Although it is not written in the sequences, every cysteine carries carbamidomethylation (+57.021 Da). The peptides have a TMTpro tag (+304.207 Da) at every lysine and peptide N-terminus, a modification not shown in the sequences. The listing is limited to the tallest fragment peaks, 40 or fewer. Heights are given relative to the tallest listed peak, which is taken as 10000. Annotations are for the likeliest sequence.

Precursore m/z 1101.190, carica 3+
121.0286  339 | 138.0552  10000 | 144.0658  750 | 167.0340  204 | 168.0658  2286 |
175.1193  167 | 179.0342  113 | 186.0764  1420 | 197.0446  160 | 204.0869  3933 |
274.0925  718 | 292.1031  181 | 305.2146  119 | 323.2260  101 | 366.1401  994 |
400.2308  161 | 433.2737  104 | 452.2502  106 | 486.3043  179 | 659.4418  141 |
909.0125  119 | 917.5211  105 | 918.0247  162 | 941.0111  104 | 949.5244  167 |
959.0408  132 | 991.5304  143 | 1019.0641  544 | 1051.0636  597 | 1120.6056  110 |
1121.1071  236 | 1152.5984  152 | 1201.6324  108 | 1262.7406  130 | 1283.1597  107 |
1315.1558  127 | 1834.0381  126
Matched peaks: 138.06 is HexNAc fragment oxonium | 144.07 is HexNAc fragment oxonium | 168.07 is HexNAc-2H2O oxonium | 175.12 is y1 | 186.08 is HexNAc-H2O oxonium | 204.09 is HexNAc oxonium | 305.21 is tag ion | 366.14 is HexHexNAc oxonium | 452.25 is b1 | 486.30 is y4 | 949.52 is Y0(2+) | 1051.06 is Y1(2+) | 1152.60 is b8
Peptide call: M(ox)IENGSLSFLPTLR, glycosylated (about 1404 Da of glycan, composition uncertain) [high]
Measured neutral mass: 3300.548 Da

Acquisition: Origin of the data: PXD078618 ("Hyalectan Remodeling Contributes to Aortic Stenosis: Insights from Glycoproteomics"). Organism(s): Homo sapiens. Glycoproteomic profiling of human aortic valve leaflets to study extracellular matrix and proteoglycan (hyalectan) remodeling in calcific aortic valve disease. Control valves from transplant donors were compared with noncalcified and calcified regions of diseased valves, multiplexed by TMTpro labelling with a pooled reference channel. Sample conditions: material: aortic valve leaflet; extract: guanidine HCl extract, glycopeptide enriched (HILIC-Z); multiplexed groups: control valve, noncalcified and calcified regions of diseased valve, pooled reference. The peptides come from proteins digested with trypsin. Run on Orbitrap Ascend, fragmented with HCD.